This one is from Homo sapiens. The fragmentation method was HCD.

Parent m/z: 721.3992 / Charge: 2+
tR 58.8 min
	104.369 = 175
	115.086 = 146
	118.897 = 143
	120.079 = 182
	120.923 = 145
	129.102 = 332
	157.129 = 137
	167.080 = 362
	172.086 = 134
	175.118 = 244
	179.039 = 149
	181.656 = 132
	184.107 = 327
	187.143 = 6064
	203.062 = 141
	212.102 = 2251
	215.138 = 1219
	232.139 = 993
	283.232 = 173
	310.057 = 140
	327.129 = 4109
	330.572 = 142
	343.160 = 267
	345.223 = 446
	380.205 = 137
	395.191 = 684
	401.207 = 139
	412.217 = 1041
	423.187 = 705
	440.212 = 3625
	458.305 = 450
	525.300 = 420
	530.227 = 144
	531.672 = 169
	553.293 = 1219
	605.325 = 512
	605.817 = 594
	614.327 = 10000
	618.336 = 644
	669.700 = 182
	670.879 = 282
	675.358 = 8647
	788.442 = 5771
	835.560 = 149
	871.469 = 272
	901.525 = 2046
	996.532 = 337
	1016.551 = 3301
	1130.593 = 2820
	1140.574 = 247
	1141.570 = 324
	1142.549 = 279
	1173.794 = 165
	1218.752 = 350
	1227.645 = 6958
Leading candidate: TIPNDLIGC[Carbamidomethyl]IIGR
How sure: 70%
Also possible: TIPNN[Deamidated]LIGC[Carbamidomethyl]IIGR (prob. 20%)
The evidence is split between these peptides.
Assigned peaks, assuming the first:
	104.369 = 175 unknown
	115.086 = 146 unknown
	118.897 = 143 unknown
	120.079 = 182 unknown
	120.923 = 145 unknown
	129.102 = 332 unknown
	157.129 = 137 unknown
	167.080 = 362 unknown
	172.086 = 134 unknown
	175.118 = 244 y1
	179.039 = 149 unknown
	181.656 = 132 unknown
	184.107 = 327 PN-CO internal
	187.143 = 6064 a2
	203.062 = 141 unknown
	212.102 = 2251 PN internal
	215.138 = 1219 b2
	232.139 = 993 y2
	283.232 = 173 unknown
	310.057 = 140 unknown
	327.129 = 4109 PND internal
	330.572 = 142 unknown
	343.160 = 267 NDL internal
	345.223 = 446 y3
	380.205 = 137 unknown
	395.191 = 684 unknown
	401.207 = 139 unknown
	412.217 = 1041 unknown
	423.187 = 705 unknown
	440.212 = 3625 IPND internal
	458.305 = 450 y4
	525.300 = 420 unknown
	530.227 = 144 unknown
	531.672 = 169 unknown
	553.293 = 1219 PNDLI internal
	605.325 = 512 y11-H2O 2+
	605.817 = 594 y11-NH3 2+
	614.327 = 10000 y11 2+
	618.336 = 644 y5
	669.700 = 182 unknown
	670.879 = 282 unknown
	675.358 = 8647 y6
	788.442 = 5771 y7
	835.560 = 149 unknown
	871.469 = 272 unknown
	901.525 = 2046 y8
	996.532 = 337 unknown
	1016.551 = 3301 y9
	1130.593 = 2820 y10
	1140.574 = 247 unknown
	1141.570 = 324 unknown
	1142.549 = 279 unknown
	1173.794 = 165 unknown
	1218.752 = 350 unknown
	1227.645 = 6958 y11